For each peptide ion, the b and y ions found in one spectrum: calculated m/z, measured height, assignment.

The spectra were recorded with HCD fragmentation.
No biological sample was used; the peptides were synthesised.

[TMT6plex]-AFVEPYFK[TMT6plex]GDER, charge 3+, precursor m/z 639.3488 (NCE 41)
175.119 789 y1
301.207 529 b1
304.162 999 y2
448.276 709 b2
476.210 110 y4
547.344 589 b3
620.830 609 y8²⁺
676.387 919 b4
685.351 60 y9²⁺
720.918 40 b8²⁺
773.440 60 b5
806.942 310 b10²⁺
808.420 60 y11²⁺
833.468 40 y5
871.464 130 b11²⁺
936.503 120 b6
980.536 50 y6
1143.600 60 y7
1240.652 300 y8
1369.695 60 y9
1468.763 40 y10

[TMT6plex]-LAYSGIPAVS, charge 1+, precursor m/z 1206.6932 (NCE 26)
343.254 20 b1
373.208 30 y4
414.291 40 b2
577.355 70 b3
664.387 70 b4
721.408 220 b5
834.492 999 b6
931.545 10 b7
1002.582 90 b8
1101.651 180 b9

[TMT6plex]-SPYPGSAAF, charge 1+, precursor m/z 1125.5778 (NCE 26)
317.202 230 b1
414.255 20 b2
549.267 709 y6
577.318 999 b3
674.371 30 b4
712.330 50 y7
731.393 100 b5
809.383 709 y8
818.425 250 b6
889.462 450 b7
960.499 539 b8

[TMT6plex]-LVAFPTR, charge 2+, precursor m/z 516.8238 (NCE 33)
175.119 739 y1
343.254 450 b1
373.219 100 y3
442.323 320 b2
513.360 659 b3
520.288 70 y4
591.325 270 y5
660.428 999 b4
690.393 440 y6
757.481 50 b5
858.529 300 b6

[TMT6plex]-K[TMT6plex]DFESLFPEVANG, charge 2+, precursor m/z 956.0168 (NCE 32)
190.082 90 y2
261.119 40 y3
360.188 40 y4
586.283 220 y6
587.428 60 b1
589.845 629 b6²⁺
663.379 999 b7²⁺
702.455 130 b2
711.905 70 b8²⁺
733.352 40 y7
776.427 639 b9²⁺
825.961 150 b10²⁺
849.523 20 b3
861.479 70 b11²⁺
918.501 20 b12²⁺
978.566 80 b4
1065.598 100 b5
1178.682 210 b6
1325.751 300 b7
1551.846 20 b9

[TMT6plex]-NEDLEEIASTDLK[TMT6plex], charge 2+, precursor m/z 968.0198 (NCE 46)
344.213 300 b1
376.276 340 y1
473.256 200 b2
489.360 280 y2
588.283 999 b3
604.387 40 y3
701.367 210 b4
705.434 20 y4
792.466 40 y5
830.409 320 b5
863.504 20 y6
959.452 260 b6
1072.536 30 b7
1143.573 20 b8

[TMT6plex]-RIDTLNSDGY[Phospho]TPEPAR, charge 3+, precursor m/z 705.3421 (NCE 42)
175.119 490 y1
193.639 120 b1²⁺
246.156 30 y2
285.156 60 y5²⁺
307.695 999 b3²⁺
343.209 769 y3
358.219 150 b4²⁺
386.271 70 b1
414.761 50 b5²⁺
471.782 170 b6²⁺
515.298 40 b7²⁺
569.304 450 y5
572.812 250 b8²⁺
601.322 120 b9²⁺
614.382 150 b3
670.352 110 y6
715.430 80 b4
722.837 50 b10²⁺
828.514 40 b5
942.557 50 b6
970.403 170 y8
1085.430 40 y9
1144.616 40 b8
1172.462 40 y10
1201.637 30 b9

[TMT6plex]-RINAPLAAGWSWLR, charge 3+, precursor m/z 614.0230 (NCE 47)
175.119 809 y1
193.639 270 b1²⁺
250.181 40 b2²⁺
288.203 150 y2
307.203 490 b3²⁺
342.721 250 b4²⁺
386.271 180 b1
391.248 999 b5²⁺
447.790 400 b6²⁺
474.282 110 y3
483.308 310 b7²⁺
518.827 140 b8²⁺
547.338 180 b9²⁺
561.314 260 y4
613.398 230 b3
684.435 180 b4
747.394 80 y5
781.488 30 b5
804.415 180 y6
875.452 160 y7
894.572 50 b6
946.489 190 y8
965.609 30 b7
1036.646 10 b8
1059.573 60 y9
1093.668 80 b9
1156.626 50 y10

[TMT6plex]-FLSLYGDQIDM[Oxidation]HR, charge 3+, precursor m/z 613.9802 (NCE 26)
175.119 90 y1
230.110 60 y3²⁺
287.624 40 y4²⁺
312.178 70 y2
344.166 70 y5²⁺
377.239 20 b1
408.195 140 y6²⁺
459.213 90 y3
465.709 110 y7²⁺
490.323 60 b2
494.219 210 y8²⁺
574.240 480 y4
575.751 190 y9²⁺
577.355 270 b3
632.293 10 y10²⁺
687.324 310 y5
690.439 999 b4
815.383 110 y6
833.411 30 b12²⁺
853.502 320 b5
910.524 140 b6
930.410 90 y7
987.431 260 y8
1025.551 250 b7
1150.495 50 y9
1153.609 140 b8
1266.693 10 b9

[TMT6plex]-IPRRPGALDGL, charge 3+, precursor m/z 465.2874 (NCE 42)
132.102 999 y1
189.123 500 y2
298.708 100 b3²⁺
304.150 40 y3
343.254 720 b1
376.758 140 b4²⁺
425.285 20 b5²⁺
453.795 280 b6²⁺
489.314 340 b7²⁺
526.304 180 y10²⁺
545.856 200 b8²⁺
596.408 40 b3
603.369 280 b9²⁺
631.880 80 b10²⁺
642.346 20 y7

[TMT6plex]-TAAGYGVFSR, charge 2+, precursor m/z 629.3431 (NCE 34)
175.119 999 y1
262.151 160 y2
331.218 769 b1
393.201 100 y7²⁺
402.255 500 b2
409.219 120 y3
473.292 370 b3
508.288 40 y4
530.314 360 b4
565.309 160 y5
693.377 270 b5
728.373 70 y6
750.398 829 b6
785.394 250 y7
849.467 649 b7
856.431 280 y8
927.468 450 y9
996.535 210 b8
1083.567 180 b9

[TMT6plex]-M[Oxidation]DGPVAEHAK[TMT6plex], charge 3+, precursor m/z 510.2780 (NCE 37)
292.690 649 y3²⁺
357.211 40 y4²⁺
376.276 440 y1
377.206 40 b1
392.729 90 y5²⁺
447.313 999 y2
490.790 20 y7²⁺
492.233 80 b2
519.301 90 y8²⁺
541.761 30 b8²⁺
549.254 290 b3
576.814 30 y9²⁺
584.372 360 y3
713.414 120 y4
745.375 130 b5
784.451 130 y5
816.412 100 b6
945.455 120 b7